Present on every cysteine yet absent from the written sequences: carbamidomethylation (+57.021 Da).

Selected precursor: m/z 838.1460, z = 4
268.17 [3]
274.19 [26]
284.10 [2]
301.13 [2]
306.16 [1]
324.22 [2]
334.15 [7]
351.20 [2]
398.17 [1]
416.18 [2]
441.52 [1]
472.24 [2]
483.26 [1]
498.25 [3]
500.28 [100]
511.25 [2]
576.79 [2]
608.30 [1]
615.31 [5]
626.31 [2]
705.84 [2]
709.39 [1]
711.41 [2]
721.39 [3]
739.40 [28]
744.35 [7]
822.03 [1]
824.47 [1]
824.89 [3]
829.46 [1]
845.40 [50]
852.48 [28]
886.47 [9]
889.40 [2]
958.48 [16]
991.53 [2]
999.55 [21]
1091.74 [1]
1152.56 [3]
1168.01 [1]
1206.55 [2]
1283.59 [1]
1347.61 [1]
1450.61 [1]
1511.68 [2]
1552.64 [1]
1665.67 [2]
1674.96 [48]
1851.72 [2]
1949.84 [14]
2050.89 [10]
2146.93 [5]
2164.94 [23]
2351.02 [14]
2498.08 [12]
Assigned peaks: 500.28 is y4; 845.40 is y7; 739.40 is b8; 852.48 is b9; 274.19 is y2; 2164.94 is y19; 999.55 is b10; 958.48 is y8; 1949.84 is y17; 2351.02 is y20; 2498.08 is y21; 2050.89 is y18; 744.35 is y6; 334.15 is int(FW); 615.31 is y5; 2146.93 is y19-H2O; 498.25 is int(PLGTE); 1152.56 is y10; 824.89 is y14^2; 721.39 is b8-H2O; 268.17 is int(PLG); 1511.68 is y13; 301.13 is int(WN); 705.84 is y12^2; 889.40 is y15^2; 576.79 is y10^2; 324.22 is b3; 711.41 is a8; 483.26 is y4-NH3; 306.16 is int(FW-CO)
Peptide call: IPLGTEGAIFWNTGDEHTEEGHITEDPEVR (prob. 0.99)
Mods: none
Elemental formula: C146H217N39O52
Calculated mass: 3348.5535 Da
Precursor error: +0.4 ppm
Explained intensity: 81%
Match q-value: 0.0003
From protein: 2-oxoacid oxidoreductase (ferredoxin) (NVIE_029480, A0A060HUY1)
Residues: 471-500
Protein's organism: Nitrososphaera viennensis

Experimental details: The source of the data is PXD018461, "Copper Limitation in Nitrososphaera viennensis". Species: Nitrososphaera viennensis EN76. Proteolysis: trypsin. Spectrometer: Q Exactive Plus. Fragments with a clear isotope pattern were recalculated as singly charged ions.